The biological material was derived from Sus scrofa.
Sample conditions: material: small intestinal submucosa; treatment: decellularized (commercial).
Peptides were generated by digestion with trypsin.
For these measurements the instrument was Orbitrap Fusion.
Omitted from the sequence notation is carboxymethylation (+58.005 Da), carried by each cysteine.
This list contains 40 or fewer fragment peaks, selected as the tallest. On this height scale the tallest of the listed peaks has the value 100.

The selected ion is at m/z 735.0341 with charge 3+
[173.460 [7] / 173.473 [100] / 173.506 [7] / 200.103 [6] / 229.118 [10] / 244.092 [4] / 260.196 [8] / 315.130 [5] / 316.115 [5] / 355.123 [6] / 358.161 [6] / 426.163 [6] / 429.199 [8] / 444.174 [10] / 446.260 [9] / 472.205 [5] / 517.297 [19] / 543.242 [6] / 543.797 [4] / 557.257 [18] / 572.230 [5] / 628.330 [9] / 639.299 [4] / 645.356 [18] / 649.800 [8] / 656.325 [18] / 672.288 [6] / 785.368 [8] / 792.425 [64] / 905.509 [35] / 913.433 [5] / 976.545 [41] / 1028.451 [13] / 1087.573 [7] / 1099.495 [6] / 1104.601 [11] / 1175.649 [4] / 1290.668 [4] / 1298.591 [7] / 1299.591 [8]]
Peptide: IDEAQVEQDAQALFQAGELK
Estimated confidence: high, 99%
Mods: none
Calculated mass: 2202.0804 Da
Precursor error: +0.0 ppm
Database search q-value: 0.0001
Precursor neutral mass: 2202.080 Da
Order taken from the database: I1-D2, G17-E18, L19-K20
Interpreted peaks:
- 200.103: int AQ
- 229.118: b2
- 244.092: int QD
- 260.196: y2
- 315.130: int QDA
- 316.115: int DEA
- 358.161: b3
- 429.199: b4
- 444.174: int DEAQ
- 446.260: y4
- 472.205: int VEQD
- 517.297: y5
- 543.797: y10-H2O 2+
- 557.257: b5
- 628.330: y6-NH3
- 639.299: b6-NH3
- 645.356: y6
- 656.325: b6
- 785.368: b7
- 792.425: y7
- 905.509: y8
- 913.433: b8
- 976.545: y9
- 1028.451: b9
- 1087.573: y10-NH3
- 1099.495: b10
- 1104.601: y10
- 1175.649: y11
- 1290.668: y12
- 1298.591: b12
- 1299.591: b12 iso1